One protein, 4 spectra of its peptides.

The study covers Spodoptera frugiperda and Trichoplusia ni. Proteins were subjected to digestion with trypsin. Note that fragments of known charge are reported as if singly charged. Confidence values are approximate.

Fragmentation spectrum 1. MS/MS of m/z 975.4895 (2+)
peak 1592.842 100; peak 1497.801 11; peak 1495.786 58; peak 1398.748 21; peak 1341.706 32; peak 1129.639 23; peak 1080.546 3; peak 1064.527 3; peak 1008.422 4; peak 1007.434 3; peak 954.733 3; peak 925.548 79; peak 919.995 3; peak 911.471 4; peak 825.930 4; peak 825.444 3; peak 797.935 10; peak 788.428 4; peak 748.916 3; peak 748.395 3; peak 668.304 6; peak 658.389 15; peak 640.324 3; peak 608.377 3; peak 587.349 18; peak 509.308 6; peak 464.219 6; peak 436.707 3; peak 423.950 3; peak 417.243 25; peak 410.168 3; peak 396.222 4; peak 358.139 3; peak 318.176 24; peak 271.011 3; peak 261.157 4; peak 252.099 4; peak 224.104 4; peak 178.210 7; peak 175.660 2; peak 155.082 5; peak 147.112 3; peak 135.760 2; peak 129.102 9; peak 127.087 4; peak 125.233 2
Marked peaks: {"y1 +K": 147.112, "y2 +N": 261.157, "y3 +G": 318.176, "y4 +V": 417.243, "y6 +GI": 587.349, "y7 +A": 658.389, "y10 +PGL": 925.548, "y12 +GF": 1129.639, "y14 +PD": 1341.706, "y15 +G": 1398.748, "y16 +P": 1495.786, "y16++": 748.395, "y17 +P": 1592.842, "y18++ +G": 825.444, "b4": 358.139, "y1-H2O": 129.102, "b11-H2O": 1007.434, "b11-NH3": 1008.422, "internal-GP-CO": 127.087, "internal-GP": 155.082, "internal-PGLAG": 396.222, "internal-PGLAGI": 509.308}
Top candidate: GENGPPGPDGFPGLAGIVGNK [high]

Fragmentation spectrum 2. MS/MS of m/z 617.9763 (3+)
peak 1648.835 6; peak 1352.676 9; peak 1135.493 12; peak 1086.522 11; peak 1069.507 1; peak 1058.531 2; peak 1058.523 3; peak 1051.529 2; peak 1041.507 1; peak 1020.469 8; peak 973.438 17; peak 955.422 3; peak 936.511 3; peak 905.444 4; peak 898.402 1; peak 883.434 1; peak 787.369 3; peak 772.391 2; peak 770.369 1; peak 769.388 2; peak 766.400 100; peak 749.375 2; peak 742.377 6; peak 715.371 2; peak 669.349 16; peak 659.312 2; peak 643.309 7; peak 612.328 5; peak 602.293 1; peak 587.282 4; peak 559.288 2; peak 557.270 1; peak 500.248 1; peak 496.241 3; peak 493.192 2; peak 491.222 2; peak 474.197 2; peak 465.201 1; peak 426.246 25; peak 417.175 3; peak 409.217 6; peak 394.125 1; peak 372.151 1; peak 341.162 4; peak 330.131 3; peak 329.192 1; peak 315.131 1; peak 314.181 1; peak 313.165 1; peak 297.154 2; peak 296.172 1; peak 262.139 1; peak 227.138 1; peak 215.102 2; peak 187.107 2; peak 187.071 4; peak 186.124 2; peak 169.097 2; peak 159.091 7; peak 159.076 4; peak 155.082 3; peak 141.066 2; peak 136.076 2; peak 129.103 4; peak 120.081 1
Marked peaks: {"y3 +GPR": 329.192, "y4 +P": 426.246, "y5 +W": 612.328, "y6 +G": 669.349, "y7 +P": 766.400, "y9 +GL": 936.511, "y10 +D": 1051.529, "y13 +PGF": 1352.676, "b2 +GE": 187.071, "b3 +Q": 315.131, "b4 +G": 372.151, "b5 +K": 500.248, "b10": 973.438, "b11 +L": 1086.522, "y4-NH3": 409.217, "y7-NH3": 749.375, "y16-NH3": 1648.835, "b9-H2O": 898.402, "b10-H2O": 955.422, "b11-NH3": 1069.507, "a2": 159.076, "a11": 1058.531, "internal-PG": 155.082, "internal-GK": 186.124, "internal-QGK": 314.181, "internal-PGW": 341.162, "internal-PGFD": 417.175, "internal-PGFDG": 474.197, "internal-PGFDGL": 587.282, "imm(F)": 120.081, "imm(W)": 159.091}
Top candidate: GEQGKPGFDGLPGWPGPR [high]

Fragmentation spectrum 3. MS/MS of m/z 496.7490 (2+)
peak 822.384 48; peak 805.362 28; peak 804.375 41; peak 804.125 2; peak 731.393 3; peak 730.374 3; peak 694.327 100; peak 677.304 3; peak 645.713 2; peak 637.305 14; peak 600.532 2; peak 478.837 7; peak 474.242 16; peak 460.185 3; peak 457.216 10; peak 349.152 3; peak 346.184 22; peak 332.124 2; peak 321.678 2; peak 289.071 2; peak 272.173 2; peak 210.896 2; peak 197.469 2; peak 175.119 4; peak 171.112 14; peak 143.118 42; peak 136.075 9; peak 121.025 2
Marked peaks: {"y1 +R": 175.119, "y3 +GN": 346.184, "y4 +Q": 474.242, "y5 +Y": 637.305, "y6 +G": 694.327, "y7 +Q": 822.384, "b2 +GL": 171.112, "y4-NH3": 457.216, "y6-NH3": 677.304, "y7-NH3": 805.362, "a2": 143.118, "internal-QGY": 349.152, "imm(Y)": 136.075}
Top candidate: GLQGYQGNR [high]

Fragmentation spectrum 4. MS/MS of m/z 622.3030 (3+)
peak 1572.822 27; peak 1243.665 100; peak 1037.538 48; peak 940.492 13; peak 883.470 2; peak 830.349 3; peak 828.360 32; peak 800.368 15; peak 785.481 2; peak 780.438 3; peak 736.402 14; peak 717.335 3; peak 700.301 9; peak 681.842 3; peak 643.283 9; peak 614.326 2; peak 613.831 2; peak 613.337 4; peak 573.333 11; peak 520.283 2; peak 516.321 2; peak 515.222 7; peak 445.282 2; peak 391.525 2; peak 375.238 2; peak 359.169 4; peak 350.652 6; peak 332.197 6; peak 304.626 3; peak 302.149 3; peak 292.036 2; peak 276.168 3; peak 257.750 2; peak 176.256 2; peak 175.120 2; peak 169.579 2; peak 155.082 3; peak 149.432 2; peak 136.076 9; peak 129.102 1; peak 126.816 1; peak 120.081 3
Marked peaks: {"y3 +GQK": 332.197, "y4 +I": 445.282, "y5 +A": 516.321, "y6 +G": 573.333, "y7 +Y": 736.402, "y8 +F": 883.470, "y9 +G": 940.492, "y10 +P": 1037.538, "b5": 515.222, "b6 +Q": 643.283, "b7 +G": 700.301, "b7++": 350.652, "b8 +Q": 828.360, "y1-H2O": 129.102, "a8": 800.368, "internal-PG": 155.082, "internal-PGF": 302.149, "imm(F)": 120.081, "imm(Y)": 136.076}
Top candidate: GERGDQGQPGFYGAIGQK [high]

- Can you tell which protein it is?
  Collagen alpha-1(IV) chain (LOC113501211, A0A7E5WD26, Trichoplusia ni).